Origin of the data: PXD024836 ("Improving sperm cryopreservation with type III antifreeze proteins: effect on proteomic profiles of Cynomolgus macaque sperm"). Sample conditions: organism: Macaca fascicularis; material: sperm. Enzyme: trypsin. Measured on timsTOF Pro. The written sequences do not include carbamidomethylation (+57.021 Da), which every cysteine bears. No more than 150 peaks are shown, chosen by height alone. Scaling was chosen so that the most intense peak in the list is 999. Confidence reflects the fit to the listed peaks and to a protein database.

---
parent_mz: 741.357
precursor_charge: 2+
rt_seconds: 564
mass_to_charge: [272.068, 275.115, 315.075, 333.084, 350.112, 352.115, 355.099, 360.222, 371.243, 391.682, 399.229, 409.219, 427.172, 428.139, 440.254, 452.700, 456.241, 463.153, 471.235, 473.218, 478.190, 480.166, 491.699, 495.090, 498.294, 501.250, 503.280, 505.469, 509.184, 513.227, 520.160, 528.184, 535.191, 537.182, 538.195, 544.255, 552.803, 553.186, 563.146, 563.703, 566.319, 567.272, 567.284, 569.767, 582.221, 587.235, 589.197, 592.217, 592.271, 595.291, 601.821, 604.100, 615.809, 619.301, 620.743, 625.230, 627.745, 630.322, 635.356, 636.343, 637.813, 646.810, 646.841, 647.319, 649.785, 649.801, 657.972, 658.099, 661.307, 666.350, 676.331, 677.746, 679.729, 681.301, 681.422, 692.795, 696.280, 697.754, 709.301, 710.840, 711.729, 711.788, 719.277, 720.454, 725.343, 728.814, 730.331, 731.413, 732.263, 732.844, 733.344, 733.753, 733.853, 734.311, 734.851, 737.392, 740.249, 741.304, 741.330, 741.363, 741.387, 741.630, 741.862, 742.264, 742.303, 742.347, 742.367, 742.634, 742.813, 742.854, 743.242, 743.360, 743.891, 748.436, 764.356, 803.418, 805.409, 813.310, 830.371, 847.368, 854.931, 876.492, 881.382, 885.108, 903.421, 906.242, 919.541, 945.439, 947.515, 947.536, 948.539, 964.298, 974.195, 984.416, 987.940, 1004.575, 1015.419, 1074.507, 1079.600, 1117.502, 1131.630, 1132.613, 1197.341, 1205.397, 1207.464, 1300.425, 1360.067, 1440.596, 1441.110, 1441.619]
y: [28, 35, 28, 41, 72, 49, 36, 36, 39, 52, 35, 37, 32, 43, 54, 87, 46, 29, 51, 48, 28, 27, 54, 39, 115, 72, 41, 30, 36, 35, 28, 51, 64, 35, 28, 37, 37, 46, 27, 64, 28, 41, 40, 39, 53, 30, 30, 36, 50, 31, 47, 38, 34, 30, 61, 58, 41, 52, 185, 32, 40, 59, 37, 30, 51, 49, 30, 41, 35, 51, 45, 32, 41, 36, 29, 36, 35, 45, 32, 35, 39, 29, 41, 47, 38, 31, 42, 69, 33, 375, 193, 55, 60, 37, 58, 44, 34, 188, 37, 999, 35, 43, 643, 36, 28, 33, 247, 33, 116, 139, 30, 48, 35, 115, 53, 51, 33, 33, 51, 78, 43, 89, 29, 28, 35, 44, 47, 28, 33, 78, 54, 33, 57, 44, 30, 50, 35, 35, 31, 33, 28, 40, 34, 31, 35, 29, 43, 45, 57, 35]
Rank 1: REIVHIQAGQCGN - toss-up or REIVHLQAGQCGN - toss-up
Precursor neutral mass: 1480.699 Da
Assignments for the leading candidate: 350.112 is y3+, 535.191 is y5+, 847.368 is y8+, 984.416 is y9+, 399.229 is b3+, 498.294 is b4+, 635.356 is b5+, 748.436 is b6+, 876.492 is b7+, 947.536 is b8+, 1004.575 is b9+, 1132.613 is b10+, 646.841 is b11++, 333.084 is y3-NH3+, 589.197 is y6-NH3+, 731.413 is b6-NH3+, 637.813 is b11-H2O++, 371.243 is a3+, 919.541 is a8+, 732.844 is precursor-NH3++, 741.363 is precursor++, 733.344 is precursor-NH3++ 13C, 741.862 is precursor++ 13C, 948.539 is b8+ 13C